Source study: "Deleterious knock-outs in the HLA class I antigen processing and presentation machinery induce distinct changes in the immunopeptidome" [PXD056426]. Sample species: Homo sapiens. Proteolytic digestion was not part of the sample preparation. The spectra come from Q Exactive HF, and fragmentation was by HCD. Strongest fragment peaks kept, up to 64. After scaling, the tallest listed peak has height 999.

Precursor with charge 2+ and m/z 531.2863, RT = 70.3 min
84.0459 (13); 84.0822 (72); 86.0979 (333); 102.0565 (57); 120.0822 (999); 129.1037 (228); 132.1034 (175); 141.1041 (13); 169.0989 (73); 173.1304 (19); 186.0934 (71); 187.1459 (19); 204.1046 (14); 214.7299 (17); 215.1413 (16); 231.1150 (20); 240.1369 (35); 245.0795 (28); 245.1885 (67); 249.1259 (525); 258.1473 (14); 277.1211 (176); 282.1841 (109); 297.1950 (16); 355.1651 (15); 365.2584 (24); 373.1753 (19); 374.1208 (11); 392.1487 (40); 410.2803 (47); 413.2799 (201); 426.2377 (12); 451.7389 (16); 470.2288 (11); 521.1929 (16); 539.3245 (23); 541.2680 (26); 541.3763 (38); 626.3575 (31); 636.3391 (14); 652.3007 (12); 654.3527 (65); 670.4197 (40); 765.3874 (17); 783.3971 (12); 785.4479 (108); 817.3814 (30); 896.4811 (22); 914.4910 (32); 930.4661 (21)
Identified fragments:
84.0459 → imm(E-H2O)
84.0822 → imm(K-NH3)
86.0979 → imm(L/I)
102.0565 → imm(E)
120.0822 → imm(F)
132.1034 → y1+
141.1041 → int PA-CO
169.0989 → int PA
240.1369 → int EK-H2O
245.0795 → int ED
245.1885 → y2+
249.1259 → a2+
258.1473 → int EK
277.1211 → b2+
282.1841 → int PAL
297.1950 → int KPA
355.1651 → int DEK-H2O
373.1753 → int DEK
374.1208 → int EDE
392.1487 → b3+
410.2803 → int KPAL
413.2799 → y4+
426.2377 → int EKPA
470.2288 → int DEKP
521.1929 → b4+
541.3763 → y5+
670.4197 → y6+
785.4479 → y7+
817.3814 → b7+
896.4811 → y8-H2O+
914.4910 → y8+
930.4661 → b8+
Call: FEDEKPALL
ID confidence: high, 99%
Mods: none
Theoretical neutral mass: 1060.5441 Da
Mass error: +13.1 ppm
Explained intensity: 84%
Backbone bonds with an ion: 7 of 8
Taxon: Homo sapiens
Neutral mass: 1060.558 Da